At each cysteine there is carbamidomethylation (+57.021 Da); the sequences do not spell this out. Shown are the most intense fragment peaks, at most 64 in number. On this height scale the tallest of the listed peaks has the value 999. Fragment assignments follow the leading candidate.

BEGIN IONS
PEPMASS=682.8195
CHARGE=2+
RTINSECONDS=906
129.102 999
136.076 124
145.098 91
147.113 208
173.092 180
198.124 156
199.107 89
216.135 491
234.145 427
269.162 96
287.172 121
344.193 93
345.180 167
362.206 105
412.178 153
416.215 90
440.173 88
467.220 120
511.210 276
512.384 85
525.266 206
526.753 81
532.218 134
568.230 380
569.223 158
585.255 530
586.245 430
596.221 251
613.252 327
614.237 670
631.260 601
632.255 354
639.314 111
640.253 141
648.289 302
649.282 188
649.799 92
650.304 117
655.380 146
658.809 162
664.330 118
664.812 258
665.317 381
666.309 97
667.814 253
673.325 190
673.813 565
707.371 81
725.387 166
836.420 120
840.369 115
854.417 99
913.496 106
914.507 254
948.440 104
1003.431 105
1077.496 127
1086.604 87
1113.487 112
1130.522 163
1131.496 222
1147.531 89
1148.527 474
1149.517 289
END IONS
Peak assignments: 147.113 (y1); 234.145 (y2); 362.206 (y3); 525.266 (y4); 725.387 (y6); 854.417 (y7); 216.135 (b2); 287.172 (b3); 440.173 (b4); 511.210 (b5); 640.253 (b6); 840.369 (b8); 1003.431 (b9); 1131.496 (b10); 129.102 (y1-H2O); 344.193 (y3-H2O); 345.180 (y3-NH3); 707.371 (y6-H2O); 836.420 (y7-H2O); 198.124 (b2-H2O); 199.107 (b2-NH3); 269.162 (b3-H2O); 412.178 (b8-NH3 2+); 1113.487 (b10-H2O); 673.813 (precursor-H2O 2+); 136.076 (imm Y)
Shortlist:
- SKAEAESLYQSK with an aluminium ion in place of three protons (+23.958 Da); the site is not settled 90%
Organism: Homo sapiens; Precursor neutral mass: 1363.624 Da

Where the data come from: The sample material stems from Homo sapiens. Digestion was done with trypsin. These are HCD spectra acquired on LTQ Orbitrap Elite.